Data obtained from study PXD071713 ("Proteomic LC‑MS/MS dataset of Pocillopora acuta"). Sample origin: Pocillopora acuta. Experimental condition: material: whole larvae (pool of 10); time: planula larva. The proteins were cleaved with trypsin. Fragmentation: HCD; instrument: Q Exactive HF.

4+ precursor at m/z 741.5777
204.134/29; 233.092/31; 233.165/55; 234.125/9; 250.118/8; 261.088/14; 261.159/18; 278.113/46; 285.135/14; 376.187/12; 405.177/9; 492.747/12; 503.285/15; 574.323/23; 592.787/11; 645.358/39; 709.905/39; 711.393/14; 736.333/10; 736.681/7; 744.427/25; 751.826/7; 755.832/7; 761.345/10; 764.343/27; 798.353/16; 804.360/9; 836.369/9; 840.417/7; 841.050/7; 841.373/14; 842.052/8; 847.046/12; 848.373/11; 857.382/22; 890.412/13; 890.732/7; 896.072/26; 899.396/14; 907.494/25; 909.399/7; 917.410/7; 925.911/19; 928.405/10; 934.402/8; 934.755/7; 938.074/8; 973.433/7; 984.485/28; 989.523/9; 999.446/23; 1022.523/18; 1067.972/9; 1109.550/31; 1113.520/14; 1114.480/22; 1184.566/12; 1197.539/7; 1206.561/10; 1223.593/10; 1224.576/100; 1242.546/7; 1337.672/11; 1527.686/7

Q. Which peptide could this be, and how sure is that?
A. YNFEQFHFHWGGNDAEGSEHRVDGK
Confidence: 0.99

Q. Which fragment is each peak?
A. 278.11 b2, 204.13 y2, 984.49 y9, 764.34 y15++, 896.07 y23+++, 999.45 y18++, 857.38 y16++, 925.91 y17++, 261.09 b2-NH3, 1113.52 y10, 711.39 y6, 492.75 y9++, 1184.57 y11, 847.05 y22+++, 592.79 y11++, 848.37 y16-H2O++, 761.35 y20+++, 1067.97 y19++, 405.18 int(FEQ), 250.12 a2, 1527.69 y15, 755.83 y15-NH3++

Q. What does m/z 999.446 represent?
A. Ion: y18++. m/z: 999.446. Corresponds to the last 18 residues (FHWGGNDAEGSEHRVDGK), charge 2+.

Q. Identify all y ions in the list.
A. y2, y6, y9, y10, y11, y15, y16, y17, y18, y19, y20, y22 and y23.

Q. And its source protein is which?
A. carbonic anhydrase (pdam_00018578, A0A3M6UW47, Pocillopora damicornis), residues 75 to 99 (not unique: other genes encoding it, 1).

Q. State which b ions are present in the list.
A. b2.